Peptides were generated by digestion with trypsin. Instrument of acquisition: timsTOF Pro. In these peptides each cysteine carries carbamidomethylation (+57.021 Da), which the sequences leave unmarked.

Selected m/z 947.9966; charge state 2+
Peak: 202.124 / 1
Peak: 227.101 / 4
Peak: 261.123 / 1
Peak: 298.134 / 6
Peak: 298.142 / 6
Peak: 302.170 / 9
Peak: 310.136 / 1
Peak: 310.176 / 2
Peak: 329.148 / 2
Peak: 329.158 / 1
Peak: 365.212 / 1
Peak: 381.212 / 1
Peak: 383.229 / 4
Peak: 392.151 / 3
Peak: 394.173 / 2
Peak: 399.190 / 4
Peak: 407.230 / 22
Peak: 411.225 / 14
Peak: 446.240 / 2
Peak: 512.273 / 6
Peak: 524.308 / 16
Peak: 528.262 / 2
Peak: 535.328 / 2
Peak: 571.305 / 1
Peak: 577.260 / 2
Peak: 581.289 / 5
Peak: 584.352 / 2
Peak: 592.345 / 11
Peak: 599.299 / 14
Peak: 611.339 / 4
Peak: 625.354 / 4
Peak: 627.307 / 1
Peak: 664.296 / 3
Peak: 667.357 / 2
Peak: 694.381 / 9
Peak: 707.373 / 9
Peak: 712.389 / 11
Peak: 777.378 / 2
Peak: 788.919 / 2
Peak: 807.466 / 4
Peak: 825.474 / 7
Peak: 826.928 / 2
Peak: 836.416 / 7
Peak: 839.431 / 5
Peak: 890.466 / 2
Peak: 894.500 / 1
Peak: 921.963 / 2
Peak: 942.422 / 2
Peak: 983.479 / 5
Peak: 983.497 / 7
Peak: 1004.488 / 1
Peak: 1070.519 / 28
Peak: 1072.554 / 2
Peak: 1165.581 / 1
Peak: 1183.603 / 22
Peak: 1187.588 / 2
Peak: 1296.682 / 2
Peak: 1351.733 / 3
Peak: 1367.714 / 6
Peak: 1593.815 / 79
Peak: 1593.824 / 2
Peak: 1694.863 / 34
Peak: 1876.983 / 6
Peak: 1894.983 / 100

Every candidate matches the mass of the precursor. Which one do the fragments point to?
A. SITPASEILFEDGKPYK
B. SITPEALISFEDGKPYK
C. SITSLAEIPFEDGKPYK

B

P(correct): 0.99
Peaks accounted for: 227.101 is PE internal; 261.123 is PY internal; 298.142 is PEA internal; 302.170 is b3; 310.176 is y2; 381.212 is b4-H2O; 399.190 is TPEA internal; 407.230 is y3; 411.225 is PEAL internal; 446.240 is GKPY internal; 524.308 is PEALI internal; 528.262 is b5; 535.328 is y4; 571.305 is a6; 581.289 is b6-H2O; 592.345 is y5; 599.299 is b6; 611.339 is PEALIS internal; 694.381 is b7-H2O; 707.373 is y6; 712.389 is b7; 807.466 is b8-H2O; 825.474 is b8; 836.416 is y7; 839.431 is y15-NH3++; 894.500 is b9-H2O; 983.479 is y8; 1070.519 is y9; 1165.581 is y10-H2O; 1183.603 is y10; 1296.682 is y11; 1367.714 is y12; 1593.815 is y14; 1694.863 is y15; 1894.983 is parent